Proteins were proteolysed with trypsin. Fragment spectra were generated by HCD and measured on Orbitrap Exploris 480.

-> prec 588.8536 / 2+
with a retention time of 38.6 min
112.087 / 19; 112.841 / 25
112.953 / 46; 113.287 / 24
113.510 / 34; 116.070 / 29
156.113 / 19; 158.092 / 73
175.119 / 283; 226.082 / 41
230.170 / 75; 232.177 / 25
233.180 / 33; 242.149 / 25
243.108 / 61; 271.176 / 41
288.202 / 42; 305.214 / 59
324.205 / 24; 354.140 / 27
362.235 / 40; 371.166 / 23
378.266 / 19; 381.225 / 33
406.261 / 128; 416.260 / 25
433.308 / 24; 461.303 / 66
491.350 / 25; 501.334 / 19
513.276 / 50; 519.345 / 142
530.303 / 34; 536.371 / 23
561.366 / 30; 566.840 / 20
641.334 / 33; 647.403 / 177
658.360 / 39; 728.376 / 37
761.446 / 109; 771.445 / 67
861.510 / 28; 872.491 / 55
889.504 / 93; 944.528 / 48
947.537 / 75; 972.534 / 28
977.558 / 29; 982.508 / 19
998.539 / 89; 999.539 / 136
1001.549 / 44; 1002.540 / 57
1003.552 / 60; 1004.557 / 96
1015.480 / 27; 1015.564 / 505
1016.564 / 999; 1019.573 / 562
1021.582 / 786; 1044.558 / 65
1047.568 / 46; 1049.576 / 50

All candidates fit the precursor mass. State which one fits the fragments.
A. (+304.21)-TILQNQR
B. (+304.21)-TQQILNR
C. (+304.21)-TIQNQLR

The answer is (+304.21)-TIQNQLR, option C.

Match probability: 0.99
Assignments:
112.09: Imm-R-NH3
158.09: y1-NH3
175.12: y1
271.18: y2-NH3
288.20: y2
305.21: tag ion
371.17: int. QNQ
378.27: a1
406.26: b1
416.26: y3
491.35: a2
501.33: b2-H2O
513.28: y4-NH3
519.35: b2
530.30: y4
641.33: y5-NH3
647.40: b3
658.36: y5
761.45: b4
771.45: y6
861.51: a5
889.50: b5